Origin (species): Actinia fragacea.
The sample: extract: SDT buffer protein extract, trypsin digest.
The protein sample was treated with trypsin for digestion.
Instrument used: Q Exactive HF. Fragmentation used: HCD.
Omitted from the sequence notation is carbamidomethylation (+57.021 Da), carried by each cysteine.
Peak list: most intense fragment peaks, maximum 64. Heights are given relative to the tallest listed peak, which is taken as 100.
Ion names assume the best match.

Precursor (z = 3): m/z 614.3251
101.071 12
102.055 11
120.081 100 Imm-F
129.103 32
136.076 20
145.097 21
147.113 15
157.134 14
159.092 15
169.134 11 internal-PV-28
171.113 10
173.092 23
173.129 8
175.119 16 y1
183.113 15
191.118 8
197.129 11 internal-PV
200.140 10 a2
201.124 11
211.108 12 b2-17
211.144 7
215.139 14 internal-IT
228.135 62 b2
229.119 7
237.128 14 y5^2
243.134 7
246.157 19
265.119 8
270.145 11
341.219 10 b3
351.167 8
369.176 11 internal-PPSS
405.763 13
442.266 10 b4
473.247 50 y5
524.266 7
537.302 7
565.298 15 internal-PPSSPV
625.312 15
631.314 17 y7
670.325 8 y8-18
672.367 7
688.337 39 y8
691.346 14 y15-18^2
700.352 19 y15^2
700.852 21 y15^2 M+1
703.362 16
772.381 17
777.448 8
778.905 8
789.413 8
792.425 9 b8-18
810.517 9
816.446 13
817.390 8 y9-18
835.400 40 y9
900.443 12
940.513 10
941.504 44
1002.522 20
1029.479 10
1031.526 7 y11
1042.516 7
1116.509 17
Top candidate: LNITPPSSPVFGGTPGSGR (prob. 99%)
PTMs: none; Molecular formula: C81H129N23O26; Precursor mass error: +3.0 ppm; Backbone bonds with an ion: 9 of 18; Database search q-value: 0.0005; Protein match: Lamin-A-like isoform X2 (LOC116306100, A0A6P8IXY5); Position in protein: 395-413; Observed mass: 1839.953 Da